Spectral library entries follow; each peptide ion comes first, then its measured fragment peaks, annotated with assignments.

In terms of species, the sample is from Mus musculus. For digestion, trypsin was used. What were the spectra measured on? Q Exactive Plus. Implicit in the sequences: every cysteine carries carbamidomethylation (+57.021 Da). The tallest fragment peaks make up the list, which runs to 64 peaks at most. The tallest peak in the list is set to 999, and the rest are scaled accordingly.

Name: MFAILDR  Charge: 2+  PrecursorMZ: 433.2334
61.011 65
66.064 122
70.066 96
72.081 56
74.061 50
84.045 45
84.081 20
86.097 543 imm(L/I)
97.065 24
98.984 251
101.060 17
102.055 25
104.053 794 imm(M)
110.071 87
112.087 18 imm(R-NH3)
115.075 57
120.081 453 imm(F)
129.102 25
130.065 25
130.086 16
131.081 14
132.080 66
136.075 44
147.112 19
155.081 70
155.106 24
157.133 58 int(AI-CO)
158.093 47 y1-NH3
169.086 53
173.092 47
175.119 446 y1
177.102 41
183.077 33
185.128 76 int(AI)
191.118 48 int(FA-CO)
206.099 370
208.953 50
210.950 50
219.113 68 int(FA)
229.093 21
229.117 19 int(LD)
234.093 17
239.112 16
244.165 16
251.121 999 a2
273.119 62 y2-NH3
279.116 226 b2
285.134 138
290.145 47 y2
298.212 16 int(AIL)
332.195 14 int(FAI)
332.675 12
350.151 123 b3
373.204 14
386.198 94 y3-NH3
398.220 17
403.229 226 y3
404.193 16
427.901 12
516.313 264 y4
533.247 25
587.350 926 y5
734.418 286 y6
744.404 18
P(correct): 99%

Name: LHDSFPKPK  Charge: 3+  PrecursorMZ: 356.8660
74.060 53 y1^2
84.045 218
84.081 619 imm(K-NH3)
86.097 855 imm(L/I)
87.056 50
88.040 71 imm(D)
91.058 79
101.071 110
110.071 340 imm(H)
115.087 70
116.070 65
120.081 999 imm(F)
129.102 612 y1-H2O
130.086 207 y1-NH3
133.043 62
136.075 131
147.112 485 y1
156.076 129
159.112 111
166.061 102
175.119 172
183.149 352
185.165 129
199.180 46
201.122 49
207.113 66
209.103 222
211.143 202
226.155 436 y2-H2O
226.615 64
227.138 47 y2-NH3
234.124 83
235.159 99 y4^2
240.134 107
244.165 541 y2
249.185 150
251.150 187 b2
253.092 152 int(HD)
258.145 97
260.197 95
261.155 49
285.009 52
286.009 130
287.006 84
319.170 195 y8^3
322.187 178
340.125 65 int(HDS)
366.176 92 b3
368.118 73
371.239 107
372.255 45 y3
393.227 73
435.199 54 b4-H2O
436.185 136
453.208 123 b4
469.312 234 y4
478.250 47 y8^2
487.191 59 int(HDSF)
499.297 88
503.280 57
549.267 52
564.292 67
585.300 69
616.369 48
P(correct): 99%

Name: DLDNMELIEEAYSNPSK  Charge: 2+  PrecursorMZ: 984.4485
136.075 71 imm(Y)
147.112 77 y1
166.260 43
201.123 429 a2
218.094 61 int(NM-CO)
229.117 244 b2
230.077 212 int(DN)
234.145 53 y2
246.091 72 int(NM)
261.091 64 int(ME)
311.176 47
313.186 57 y3-H2O
330.128 50 int(EEA)
331.196 999 y3
343.161 74 int(LDN)
344.145 169 b3
374.174 66 int(MEL)
375.130 71 int(NME)
413.164 97
441.160 66 b4-NH3
443.213 57 int(IEEA)
445.240 312 y4
458.187 239 b4
473.132 65
490.160 67 int(DNME)
496.204 177
513.231 209
515.761 50
532.273 451 y5
544.206 84
556.287 49
572.199 78 b5-NH3
586.208 72
589.227 270 b5
614.219 57
683.226 57
691.354 805
695.334 320 y6
701.244 275 b6-NH3
718.272 231 b6
766.372 492 y7
806.383 63
814.329 79 b7-NH3
831.355 107 b7
877.408 93 y8-H2O
895.416 452 y8
904.443 69
927.425 63
1006.449 89 y9-H2O
1024.454 818 y9
1040.466 73
1127.497 107
1137.540 922 y10
1228.551 161
1232.595 62
1250.622 720 y11
1361.654 78 y12-H2O
1379.658 453 y12
1399.613 362
1510.713 101 y13
1569.722 256
1624.757 64 y14
P(correct): 99%

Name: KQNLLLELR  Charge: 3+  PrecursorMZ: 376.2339
84.081 194 imm(K-NH3)
86.097 999 imm(L/I)
97.065 154
99.044 117
101.060 101
109.065 48
109.101 23
110.071 90
113.060 46
115.075 75
120.081 130 b2-H2O^2
123.080 86
125.096 22
127.075 25
129.102 24
130.086 23
136.075 55
137.096 48
139.075 77
141.091 48
147.112 22
155.070 60
155.106 50
157.086 128
157.133 163
158.092 47 y1-NH3
169.086 411
175.119 142 y1
179.106 53
183.101 22
187.096 52
197.165 44
215.092 34
215.140 34
240.094 24
241.142 70
265.143 283
268.166 24
271.176 46 y2-NH3
278.654 47
281.138 23
283.154 22
285.169 23
288.202 236 y2
295.152 26
305.175 44
313.165 40
323.018 357
323.147 82
323.185 250
341.158 81
341.195 64
354.177 48 b3-NH3
359.168 61
371.204 80 b3
417.245 147 y3
456.291 24 a4
467.259 70 b4-NH3
484.286 144 b4
530.329 277 y4
556.299 66
597.368 51 b5
643.408 45 y5
827.452 25
P(correct): 90%